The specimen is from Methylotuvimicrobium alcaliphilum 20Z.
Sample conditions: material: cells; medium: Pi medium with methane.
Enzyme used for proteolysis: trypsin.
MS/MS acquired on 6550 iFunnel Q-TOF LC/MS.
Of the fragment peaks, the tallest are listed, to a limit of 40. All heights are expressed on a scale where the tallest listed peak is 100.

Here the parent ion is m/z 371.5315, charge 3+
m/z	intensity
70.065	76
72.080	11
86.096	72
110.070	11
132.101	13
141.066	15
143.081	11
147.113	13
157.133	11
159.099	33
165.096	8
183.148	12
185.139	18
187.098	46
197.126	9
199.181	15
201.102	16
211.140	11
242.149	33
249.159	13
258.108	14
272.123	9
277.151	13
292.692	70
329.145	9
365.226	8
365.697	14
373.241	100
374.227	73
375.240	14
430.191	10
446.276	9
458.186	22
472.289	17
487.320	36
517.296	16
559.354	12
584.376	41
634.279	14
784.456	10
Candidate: ADAAEAPLLNK
How sure: fairly high
Calculated monoisotopic mass: 1111.5873 Da; Explained intensity: 40%; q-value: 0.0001; Protein: Particulate methane monooxygenase, C subunit (pmoC, G4SZ62); Residues: 10-20; Taxon: Methylotuvimicrobium alcaliphilum
Ions assigned:
mz,ion
70.065,imm P
86.096,imm L/I
292.692,y5^2
584.376,y5
487.320,y4
458.186,b5
258.108,b3
147.113,y1
430.191,a5
784.456,y7
329.145,b4
272.123,internal AAE